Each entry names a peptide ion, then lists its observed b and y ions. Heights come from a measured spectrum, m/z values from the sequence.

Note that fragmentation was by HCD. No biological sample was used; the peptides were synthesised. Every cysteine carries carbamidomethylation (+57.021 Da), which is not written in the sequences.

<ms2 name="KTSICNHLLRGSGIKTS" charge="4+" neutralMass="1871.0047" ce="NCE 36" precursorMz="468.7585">
<x>106.05 207.10 230.15 317.18 335.19 390.23 403.23 421.20 428.25 430.27 459.77 475.59 481.59 505.30 513.28 516.31 519.28 548.29 555.98 581.98 584.84 640.85 641.86 712.88 721.88 769.42 778.42 821.94</x>
<rel>5834 10000 834 834 2083 1667 417 834 417 834 2500 834 1667 417 2917 2500 2917 5417 417 5834 1667 834 1667 2500 4583 3751 2500 834</rel>
<ion>"y1" "y2" "b2" "b3" "y3" "y11^3+" "y8^2+" "b7^2+" "y12^3+" "b4" "y9^2+" "b13^3+" "y13^3+" "y5" "b14^3+" "y10^2+" "y14^3+" "y15^3+" "b15^3+" "y16^3+" "y11^2+" "b11^2+" "y12^2+" "b13^2+" "y13^2+" "b14^2+" "y14^2+" "y15^2+"</ion>
</ms2>

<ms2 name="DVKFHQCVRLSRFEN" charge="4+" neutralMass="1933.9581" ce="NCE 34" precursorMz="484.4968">
<x>133.06 215.10 314.17 343.20 436.89 461.25 482.57 490.27 510.78 531.60 574.29 590.80 601.64 607.32 654.83 723.36 796.89</x>
<rel>3201 1801 600 200 200 500 3999 300 500 3701 10000 2400 300 1000 6001 3999 2600</rel>
<ion>"y1" "b2" "b5^2+" "b3" "y10^3+" "y7^2+" "y11^3+" "b4" "y8^2+" "y12^3+" "y13^3+" "y9^2+" "b14^3+" "y14^3+" "y10^2+" "y11^2+" "y12^2+"</ion>
</ms2>

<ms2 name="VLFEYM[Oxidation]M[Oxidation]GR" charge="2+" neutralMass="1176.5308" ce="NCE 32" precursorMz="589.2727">
<x>175.12 213.16 232.14 345.14 360.23 379.18 409.66 483.20 489.27 526.21 539.74 689.27 818.32 965.39 1078.47</x>
<rel>300 7402 600 1300 900 1000 300 3201 300 2000 500 7900 6499 10000 1000</rel>
<ion>"y1" "b2" "y2" "y5^2+" "b3" "y3" "y6^2+" "y7^2+" "b4" "y4" "y8^2+" "y5" "y6" "y7" "y8"</ion>
</ms2>

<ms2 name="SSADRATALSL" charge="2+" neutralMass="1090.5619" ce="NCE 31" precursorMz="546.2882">
<x>132.10 175.07 219.13 332.22 345.16 380.68 423.74 437.22 480.74 517.24 588.27 689.32 731.44 760.36 873.44 917.51 960.47</x>
<rel>3000 600 7900 200 300 300 200 400 400 400 400 1100 300 8198 10000 800 2900</rel>
<ion>"y1" "b2" "y2" "y3" "b7^2+" "b8^2+" "y8^2+" "b9^2+" "b10^2+" "b5" "b6" "b7" "y7" "b8" "b9" "y9" "b10"</ion>
</ms2>

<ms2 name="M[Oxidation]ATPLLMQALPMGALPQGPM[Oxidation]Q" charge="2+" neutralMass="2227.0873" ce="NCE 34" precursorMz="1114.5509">
<x>147.08 219.08 294.11 320.13 391.16 448.19 530.26 576.24 643.35 673.30 774.39 786.38 902.45 914.44 973.48 1086.57 1142.53 1442.72</x>
<rel>300 1200 800 700 3000 3899 500 400 700 10000 400 900 400 200 1100 600 1300 100</rel>
<ion>"y1" "b2" "y2" "b3" "y3" "y4" "b5" "y5" "b6" "y6" "b7" "y7" "b8" "y9" "b9" "b10" "y11" "b14"</ion>
</ms2>

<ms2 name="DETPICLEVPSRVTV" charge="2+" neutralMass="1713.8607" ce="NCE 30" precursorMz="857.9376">
<x>219.13 245.08 346.12 443.18 474.30 556.26 561.34 580.31 658.39 685.38 716.29 735.90 757.46 799.40 829.38 886.50 958.42 999.58 1057.49 1159.61 1272.70 1369.75</x>
<rel>400 2200 1100 300 100 400 200 200 10000 4700 300 1400 2500 100 400 2800 500 1899 400 3101 400 1200</rel>
<ion>"y2" "b2" "b3" "b4" "y4" "b5" "y5" "y10^2+" "y6" "y12^2+" "b6" "y13^2+" "y7" "b14^2+" "b7" "y8" "b8" "y9" "b9" "y10" "y11" "y12"</ion>
</ms2>

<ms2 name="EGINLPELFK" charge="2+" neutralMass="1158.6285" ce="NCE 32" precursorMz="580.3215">
<x>147.11 187.07 294.18 300.16 317.18 407.27 414.20 527.28 536.31 633.36 746.44 860.49 973.57 1030.59</x>
<rel>900 1200 1500 300 100 1300 400 200 500 10000 2100 3601 200 300</rel>
<ion>"y1" "b2" "y2" "b3" "y5^2+" "y3" "b4" "b5" "y4" "y5" "y6" "y7" "y8" "y9"</ion>
</ms2>

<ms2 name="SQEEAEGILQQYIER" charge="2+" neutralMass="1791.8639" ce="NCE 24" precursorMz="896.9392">
<x>175.12 216.10 304.16 345.14 417.25 474.18 545.22 580.31 660.35 674.26 708.37 731.28 789.39 836.43 844.37 853.42 949.51 957.45 1062.59 1085.51 1119.62 1213.57 1248.66 1319.70 1376.63 1448.74 1489.72 1577.78 1618.76</x>
<rel>1000 2800 2000 2100 1801 1801 1899 2500 200 2200 3101 1400 1000 5000 3201 100 10000 1400 1600 700 7798 500 4500 3501 600 1600 400 1500 200</rel>
<ion>"y1" "b2" "y2" "b3" "y3" "b4" "b5" "y4" "y11^2+" "b6" "y5" "b7" "y13^2+" "y6" "b8" "y14^2+" "y7" "b9" "y8" "b10" "y9" "b11" "y10" "y11" "b12" "y12" "b13" "y13" "b14"</ion>
</ms2>

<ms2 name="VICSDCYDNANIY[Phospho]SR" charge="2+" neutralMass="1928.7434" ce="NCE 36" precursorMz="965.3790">
<x>175.12 213.16 262.15 373.19 505.18 618.26 732.31 803.34 917.39 1032.41 1195.48 1355.51 1470.54 1557.57</x>
<rel>3301 3101 3999 2400 10000 5698 6099 6699 10000 8501 5000 2300 1000 2100</rel>
<ion>"y1" "b2" "y2" "b3" "y3" "y4" "y5" "y6" "y7" "y8" "y9" "y10" "y11" "y12"</ion>
</ms2>

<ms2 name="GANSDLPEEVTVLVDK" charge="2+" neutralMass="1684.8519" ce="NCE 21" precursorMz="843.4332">
<x>262.14 330.14 361.21 445.17 474.29 558.25 674.41 779.40 1012.46 1031.56 1128.61 1212.57 1241.70 1325.66 1356.73 1424.73 1443.76</x>
<rel>724 435 290 1160 1014 3044 290 580 290 290 10000 290 1014 290 435 290 290</rel>
<ion>"y2" "b4" "y3" "b5" "y4" "b6" "y6" "y14^2+" "b10" "y9" "y10" "b12" "y11" "b13" "y12" "b14" "y13"</ion>
</ms2>

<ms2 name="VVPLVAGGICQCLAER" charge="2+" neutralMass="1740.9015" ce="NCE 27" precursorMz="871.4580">
<x>175.12 199.14 296.20 304.16 375.20 409.28 488.28 508.35 579.39 582.27 617.79 636.41 648.31 667.32 723.86 772.39 776.37 806.51 821.92 936.40 1049.49 1106.51 1163.53 1234.57 1333.64 1446.72 1543.77</x>
<rel>400 500 600 200 500 900 100 600 600 200 200 200 300 500 700 10000 500 100 200 1300 300 1300 3301 3701 1100 400 700</rel>
<ion>"y1" "b2" "b3" "y2" "y3" "b4" "y4" "b5" "b6" "y10^2+" "y11^2+" "b7" "y5" "y12^2+" "y13^2+" "y14^2+" "y6" "b9" "y15^2+" "y7" "y8" "y9" "y10" "y11" "y12" "y13" "y14"</ion>
</ms2>

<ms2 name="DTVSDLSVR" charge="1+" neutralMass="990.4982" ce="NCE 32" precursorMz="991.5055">
<x>175.12 316.15 361.22 403.18 474.30 518.21 876.48</x>
<rel>2800 1100 700 900 10000 1000 6899</rel>
<ion>"y1" "b3" "y3" "b4" "y4" "b5" "y8"</ion>
</ms2>

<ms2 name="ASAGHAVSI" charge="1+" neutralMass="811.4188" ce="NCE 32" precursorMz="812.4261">
<x>219.13 424.19 495.23 526.30 583.32 594.30 654.36 681.33</x>
<rel>200 5098 10000 800 300 5098 300 1200</rel>
<ion>"y2" "b5" "b6" "y5" "y6" "b7" "y7" "b8"</ion>
</ms2>

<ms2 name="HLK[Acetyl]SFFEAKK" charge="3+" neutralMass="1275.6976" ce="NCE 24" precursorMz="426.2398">
<x>147.11 173.63 211.13 238.15 251.15 254.65 275.21 311.68 328.18 346.24 385.22 421.26 475.29 508.29 513.78 565.80 570.33 622.36 655.36 769.42 802.42 856.46 931.47 1002.50</x>
<rel>1300 200 900 200 1400 1500 1100 3899 300 3799 800 2100 8701 8198 1000 200 800 10000 7598 900 1500 400 400 500</rel>
<ion>"y1" "y3^2+" "b3^2+" "y4^2+" "b2" "b4^2+" "y2" "y5^2+" "b5^2+" "y3" "y6^2+" "b3" "y4" "b4" "y8^2+" "b9^2+" "y9^2+" "y5" "b5" "y6" "b6" "y7" "b7" "b8"</ion>
</ms2>